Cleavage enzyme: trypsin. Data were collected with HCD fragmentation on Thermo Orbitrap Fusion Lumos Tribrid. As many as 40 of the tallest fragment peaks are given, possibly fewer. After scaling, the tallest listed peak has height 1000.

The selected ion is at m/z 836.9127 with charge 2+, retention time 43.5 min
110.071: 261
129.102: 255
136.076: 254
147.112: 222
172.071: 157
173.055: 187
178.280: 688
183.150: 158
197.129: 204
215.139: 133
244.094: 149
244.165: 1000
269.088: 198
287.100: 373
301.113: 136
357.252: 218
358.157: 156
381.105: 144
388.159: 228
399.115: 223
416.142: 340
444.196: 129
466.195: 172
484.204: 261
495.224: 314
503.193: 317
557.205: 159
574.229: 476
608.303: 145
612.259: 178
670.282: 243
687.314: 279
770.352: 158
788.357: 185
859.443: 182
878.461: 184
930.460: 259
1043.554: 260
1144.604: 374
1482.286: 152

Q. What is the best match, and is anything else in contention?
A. DGNELTLADC(+57.02)NLLPK [0.99]

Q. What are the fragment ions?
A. y1 147.112, y2 244.165, y3 357.252, y7 859.443, y8 930.460, y9 1043.554, y10 1144.604, b2 173.055, b3 287.100, b4 416.142, y1-H2O 129.102, b3-H2O 269.088, b4-NH3 399.115, b6-H2O 612.259, internal GNE 301.113, internal DC(+57.02)NL 503.193